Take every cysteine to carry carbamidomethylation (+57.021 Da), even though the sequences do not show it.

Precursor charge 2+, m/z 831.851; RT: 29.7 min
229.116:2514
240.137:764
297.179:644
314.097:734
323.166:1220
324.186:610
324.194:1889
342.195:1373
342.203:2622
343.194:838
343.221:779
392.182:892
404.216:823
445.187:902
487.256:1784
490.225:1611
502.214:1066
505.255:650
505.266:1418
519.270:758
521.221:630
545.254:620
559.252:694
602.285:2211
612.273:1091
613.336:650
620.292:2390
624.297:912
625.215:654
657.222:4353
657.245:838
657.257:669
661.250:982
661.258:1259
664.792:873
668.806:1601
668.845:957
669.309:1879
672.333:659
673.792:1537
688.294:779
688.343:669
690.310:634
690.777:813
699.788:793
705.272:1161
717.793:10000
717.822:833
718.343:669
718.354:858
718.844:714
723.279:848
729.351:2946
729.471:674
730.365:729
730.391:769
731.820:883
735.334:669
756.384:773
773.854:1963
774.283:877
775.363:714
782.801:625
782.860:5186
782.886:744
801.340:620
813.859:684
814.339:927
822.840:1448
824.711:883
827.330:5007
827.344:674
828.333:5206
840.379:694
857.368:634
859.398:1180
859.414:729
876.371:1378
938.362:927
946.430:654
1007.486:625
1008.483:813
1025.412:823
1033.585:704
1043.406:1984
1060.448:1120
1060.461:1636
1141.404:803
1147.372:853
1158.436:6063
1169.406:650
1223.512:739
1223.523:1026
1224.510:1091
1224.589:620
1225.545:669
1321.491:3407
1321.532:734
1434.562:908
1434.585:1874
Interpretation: EVLYDSEGLS(+79.97)GEER (almost certain, 99%)
Chemical formula: C66H104N17O31P | Calculated mass: 1661.6822 Da | Backbone bonds with an ion: 7 of 13 | Observed mass: 1661.687 Da | Order not fixed by the main ion series: E1-V2, S6-E7, G8-L9, G11-R14
Annotated peaks: 229.116 b2, 324.194 b3-H2O, 342.203 b3, 392.182 int(LYD), 487.256 b4-H2O, 490.225 y4, 505.266 b4, 559.252 y5-H3PO4, 602.285 b5-H2O, 620.292 b5, 657.222 y5, 661.250 y11 2+, 668.806 y12-H3PO4 2+, 669.309 y12-H3PO4 2+ M+1, 672.333 y6-H3PO4, 717.793 y12 2+, 718.343 y13-H3PO4 2+, 718.844 y13-H3PO4 2+ M+1, 729.351 y7-H3PO4, 782.860 precursor-H3PO4 2+, 822.840 precursor-H2O 2+, 827.330 y7, 828.333 y7 M+1, 938.362 y8-H2O, 1043.406 y9, 1060.448 y10-H3PO4, 1141.404 y10-NH3, 1158.436 y10, 1223.523 y11-H3PO4, 1321.491 y11, 1434.585 y12

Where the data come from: Sample species: Homo sapiens. Sample conditions: strain: HEK293T; material: cell lysate; extract: TiO2 phosphopeptide enrichment; genotype: GFP only (control). The digesting enzyme was trypsin.